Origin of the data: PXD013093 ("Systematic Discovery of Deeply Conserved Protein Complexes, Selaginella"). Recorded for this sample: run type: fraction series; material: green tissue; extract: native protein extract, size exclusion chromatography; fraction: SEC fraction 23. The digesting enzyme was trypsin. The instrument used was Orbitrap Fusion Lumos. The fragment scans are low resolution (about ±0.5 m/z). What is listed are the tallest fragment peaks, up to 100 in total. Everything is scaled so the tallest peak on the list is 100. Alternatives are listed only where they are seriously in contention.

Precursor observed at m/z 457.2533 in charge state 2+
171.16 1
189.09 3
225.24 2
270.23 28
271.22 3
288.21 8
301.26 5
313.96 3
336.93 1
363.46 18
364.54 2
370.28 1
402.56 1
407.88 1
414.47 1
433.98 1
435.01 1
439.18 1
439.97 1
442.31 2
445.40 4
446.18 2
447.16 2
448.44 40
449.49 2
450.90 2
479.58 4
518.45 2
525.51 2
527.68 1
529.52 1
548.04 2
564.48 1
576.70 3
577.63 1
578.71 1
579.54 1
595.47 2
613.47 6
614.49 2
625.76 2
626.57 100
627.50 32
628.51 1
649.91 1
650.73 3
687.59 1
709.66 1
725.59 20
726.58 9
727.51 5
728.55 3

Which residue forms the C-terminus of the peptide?
That is lysine (K).

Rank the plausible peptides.
STVPDIPGK (0.99)

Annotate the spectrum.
[(626.57, "y6"), (448.44, "precursor-H2O²⁺"), (627.50, "y6 iso1"), (270.23, "b3-H2O"), (725.59, "y7"), (363.46, "y7²⁺"), (726.58, "y7 iso1"), (288.21, "b3"), (613.47, "b6"), (301.26, "y3"), (313.96, "y6²⁺"), (189.09, "b2"), (614.49, "b6 iso1")]

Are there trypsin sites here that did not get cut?
Missed cleavages: none.